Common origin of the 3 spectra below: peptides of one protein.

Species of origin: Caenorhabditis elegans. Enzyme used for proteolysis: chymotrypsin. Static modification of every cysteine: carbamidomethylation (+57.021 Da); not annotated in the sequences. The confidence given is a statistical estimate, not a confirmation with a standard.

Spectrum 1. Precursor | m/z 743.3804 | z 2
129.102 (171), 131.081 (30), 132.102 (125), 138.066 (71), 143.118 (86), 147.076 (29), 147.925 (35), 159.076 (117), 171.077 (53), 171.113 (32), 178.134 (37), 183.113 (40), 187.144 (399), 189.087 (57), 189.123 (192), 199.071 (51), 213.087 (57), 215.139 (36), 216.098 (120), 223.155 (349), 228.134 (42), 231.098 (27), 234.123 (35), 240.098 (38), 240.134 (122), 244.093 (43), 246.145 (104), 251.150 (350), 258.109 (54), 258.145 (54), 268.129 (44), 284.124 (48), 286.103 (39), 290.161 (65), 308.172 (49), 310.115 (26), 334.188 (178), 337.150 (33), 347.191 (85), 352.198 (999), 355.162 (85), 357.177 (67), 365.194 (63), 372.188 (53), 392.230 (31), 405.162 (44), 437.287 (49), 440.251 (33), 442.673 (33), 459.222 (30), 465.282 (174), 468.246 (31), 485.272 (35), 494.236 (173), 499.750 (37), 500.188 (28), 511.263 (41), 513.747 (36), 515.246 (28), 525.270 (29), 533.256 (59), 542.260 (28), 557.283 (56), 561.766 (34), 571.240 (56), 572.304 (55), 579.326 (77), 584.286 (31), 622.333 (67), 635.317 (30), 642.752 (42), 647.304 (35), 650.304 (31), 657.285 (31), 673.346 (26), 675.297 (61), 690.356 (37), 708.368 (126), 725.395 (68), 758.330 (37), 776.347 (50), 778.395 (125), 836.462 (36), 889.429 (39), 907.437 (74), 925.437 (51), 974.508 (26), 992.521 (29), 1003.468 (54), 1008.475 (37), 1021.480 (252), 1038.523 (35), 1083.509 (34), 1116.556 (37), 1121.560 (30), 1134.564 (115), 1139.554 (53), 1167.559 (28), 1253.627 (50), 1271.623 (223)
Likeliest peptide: TLHINEKSSETGGL
ID confidence: 0.99
Fragment matches: {"y1 +L": 132.102, "y2 +G": 189.123, "y3 +G": 246.145, "y4 +T": 347.191, "y7 +SSE": 650.304, "y8 +K": 778.395, "y9 +E": 907.437, "y10 +N": 1021.480, "y11 +I": 1134.564, "y12 +H": 1271.623, "b2 +TL": 215.139, "b3 +H": 352.198, "b4 +I": 465.282, "b5 +N": 579.326, "b6 +E": 708.368, "b7 +K": 836.462, "y2-H2O": 171.113, "y3-H2O": 228.134, "y9-H2O": 889.429, "y10-H2O": 1003.468, "y11-H2O": 1116.556, "b3-H2O": 334.188, "b6-H2O": 690.356, "b9-H2O": 992.521, "b10-H2O": 1121.560, "a2": 187.144, "a4": 437.287, "internal TG-CO": 131.081, "internal TG": 159.076, "internal ET-H2O": 213.087, "internal TGG": 216.098, "internal LH-CO": 223.155, "internal ET": 231.098, "internal EK-H2O": 240.134, "internal NE": 244.093, "internal LH": 251.150, "internal EK": 258.145, "internal INE": 357.177, "internal HIN": 365.194, "internal NEK": 372.188, "internal SSET": 405.162, "internal NEKS": 459.222, "internal INEK": 485.272, "internal HINE": 494.236}

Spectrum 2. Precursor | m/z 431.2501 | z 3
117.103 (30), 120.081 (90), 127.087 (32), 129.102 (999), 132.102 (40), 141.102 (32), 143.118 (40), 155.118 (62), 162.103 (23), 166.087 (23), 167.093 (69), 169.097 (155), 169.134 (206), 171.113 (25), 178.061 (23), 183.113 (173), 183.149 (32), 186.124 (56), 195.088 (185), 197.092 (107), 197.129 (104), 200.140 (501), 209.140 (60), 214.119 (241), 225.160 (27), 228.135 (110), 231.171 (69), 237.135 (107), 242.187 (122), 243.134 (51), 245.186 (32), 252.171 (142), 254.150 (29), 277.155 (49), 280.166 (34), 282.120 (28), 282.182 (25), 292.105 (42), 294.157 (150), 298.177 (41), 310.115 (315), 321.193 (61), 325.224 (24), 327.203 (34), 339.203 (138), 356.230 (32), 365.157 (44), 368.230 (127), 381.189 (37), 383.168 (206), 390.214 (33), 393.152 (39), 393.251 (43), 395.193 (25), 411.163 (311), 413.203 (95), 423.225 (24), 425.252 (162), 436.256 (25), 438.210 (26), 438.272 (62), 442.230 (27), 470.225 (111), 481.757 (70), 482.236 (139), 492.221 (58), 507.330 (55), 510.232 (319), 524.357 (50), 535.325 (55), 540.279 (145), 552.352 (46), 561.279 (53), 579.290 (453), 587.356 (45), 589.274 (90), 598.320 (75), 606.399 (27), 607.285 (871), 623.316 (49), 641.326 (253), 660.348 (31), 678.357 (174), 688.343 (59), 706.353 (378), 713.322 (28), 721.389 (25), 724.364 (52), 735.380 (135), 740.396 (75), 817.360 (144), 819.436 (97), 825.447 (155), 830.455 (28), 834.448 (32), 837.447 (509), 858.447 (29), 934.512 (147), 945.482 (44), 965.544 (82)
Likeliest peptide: VNLKPVTDGHVL
ID confidence: 0.99
Fragment matches: {"y1 +L": 132.102, "y2 +V": 231.171, "y3 +H": 368.230, "y4 +G": 425.252, "y5 +D": 540.279, "y6 +T": 641.326, "y7 +V": 740.396, "y8 +P": 837.447, "y9 +K": 965.544, "b2 +VN": 214.119, "b3 +L": 327.203, "b5 +KP": 552.352, "y6-H2O": 623.316, "y8-H2O": 819.436, "b2-NH3": 197.092, "b4-NH3": 438.272, "b5-NH3": 535.325, "a2": 186.124, "a5": 524.357}

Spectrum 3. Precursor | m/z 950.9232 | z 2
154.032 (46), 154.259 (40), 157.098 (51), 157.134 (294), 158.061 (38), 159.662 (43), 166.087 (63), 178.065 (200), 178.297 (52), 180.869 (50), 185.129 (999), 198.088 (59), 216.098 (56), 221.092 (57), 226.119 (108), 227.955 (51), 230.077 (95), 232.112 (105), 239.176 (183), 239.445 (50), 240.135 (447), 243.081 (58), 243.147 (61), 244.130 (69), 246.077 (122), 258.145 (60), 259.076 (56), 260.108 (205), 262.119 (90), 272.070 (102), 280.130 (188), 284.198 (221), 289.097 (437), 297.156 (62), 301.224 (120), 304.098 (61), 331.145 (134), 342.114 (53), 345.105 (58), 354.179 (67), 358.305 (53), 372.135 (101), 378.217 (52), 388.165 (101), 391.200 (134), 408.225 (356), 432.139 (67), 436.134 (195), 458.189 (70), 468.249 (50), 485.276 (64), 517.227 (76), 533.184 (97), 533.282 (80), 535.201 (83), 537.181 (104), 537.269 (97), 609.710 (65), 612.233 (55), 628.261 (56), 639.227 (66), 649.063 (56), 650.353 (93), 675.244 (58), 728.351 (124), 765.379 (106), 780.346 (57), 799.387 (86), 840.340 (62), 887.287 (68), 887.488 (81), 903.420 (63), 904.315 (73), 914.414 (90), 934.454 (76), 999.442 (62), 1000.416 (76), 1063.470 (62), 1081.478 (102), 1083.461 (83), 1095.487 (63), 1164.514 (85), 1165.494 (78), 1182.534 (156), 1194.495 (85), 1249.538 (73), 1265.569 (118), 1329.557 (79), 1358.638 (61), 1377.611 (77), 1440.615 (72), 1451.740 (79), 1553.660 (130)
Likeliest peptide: IAVCQM[Oxidation]TSDNDLEKNF
ID confidence: 0.99
Fragment matches: {"y1 +F": 166.087, "y2 +N": 280.130, "y3 +K": 408.225, "y4 +E": 537.269, "y5 +L": 650.353, "y6 +D": 765.379, "y9 +SDN": 1081.478, "y10 +T": 1182.534, "y11 +M[Oxidation]": 1329.557, "b2 +IA": 185.129, "b3 +V": 284.198, "y2-H2O": 262.119, "y3-NH3": 391.200, "y9-H2O": 1063.470, "y10-H2O": 1164.514, "y10-NH3": 1165.494, "y11-CH4SO": 1265.569, "y13-CH4SO": 1553.660, "a2": 157.134, "internal AVC": 331.145, "internal DND": 345.105, "internal VCQ": 388.165, "internal SDND": 432.139, "internal CQM[Oxidation]": 436.134, "internal DNDL": 458.189, "internal LEKN": 485.276, "internal VCQM[Oxidation]": 535.201, "internal CQM[Oxidation]T": 537.181}

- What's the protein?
  Nitrilase and fragile histidine triad fusion protein NitFhit (nft-1, O76463).

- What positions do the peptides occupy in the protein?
  IAVCQMTSDNDLEKNF (17-32), TLHINEKSSETGGL (286-299), VNLKPVTDGHVL (322-333).

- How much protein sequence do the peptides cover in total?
  42 of 440 residues, which is 10%.